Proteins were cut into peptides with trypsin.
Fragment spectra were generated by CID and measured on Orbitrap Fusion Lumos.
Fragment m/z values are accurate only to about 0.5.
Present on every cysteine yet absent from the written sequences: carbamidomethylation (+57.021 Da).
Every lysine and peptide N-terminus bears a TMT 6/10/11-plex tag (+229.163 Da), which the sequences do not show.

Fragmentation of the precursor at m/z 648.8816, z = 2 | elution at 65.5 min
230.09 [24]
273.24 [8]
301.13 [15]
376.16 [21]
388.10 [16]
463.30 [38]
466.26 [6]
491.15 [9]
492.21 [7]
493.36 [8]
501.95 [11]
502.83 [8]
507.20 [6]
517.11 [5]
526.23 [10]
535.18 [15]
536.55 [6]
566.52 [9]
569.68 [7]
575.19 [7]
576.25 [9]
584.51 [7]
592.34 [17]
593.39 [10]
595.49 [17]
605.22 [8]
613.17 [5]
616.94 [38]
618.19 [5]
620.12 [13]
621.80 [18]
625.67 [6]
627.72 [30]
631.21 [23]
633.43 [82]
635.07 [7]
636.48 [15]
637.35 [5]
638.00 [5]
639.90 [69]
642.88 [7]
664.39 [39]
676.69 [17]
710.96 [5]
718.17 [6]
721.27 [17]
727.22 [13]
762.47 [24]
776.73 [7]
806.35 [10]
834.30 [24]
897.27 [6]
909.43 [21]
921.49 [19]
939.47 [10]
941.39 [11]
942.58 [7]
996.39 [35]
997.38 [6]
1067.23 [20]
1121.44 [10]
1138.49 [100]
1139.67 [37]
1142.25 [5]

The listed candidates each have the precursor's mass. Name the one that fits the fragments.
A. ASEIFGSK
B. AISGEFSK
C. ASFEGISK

(C)
Matched b and y ions per candidate: 9 for A, 6 for B and 14 for C.

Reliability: near certain
Ion assignments:
633.43 y4
639.90 parent-H2O²⁺
664.39 b4
463.30 y2
996.39 y7
762.47 y5
834.30 b6
909.43 y6
376.16 y1
921.49 b7
721.27 b5
388.10 b2
301.13 b1
535.18 b3
806.35 a6
576.25 y3
273.24 a1
507.20 a3
997.38 y7 isotope
517.11 b3-H2O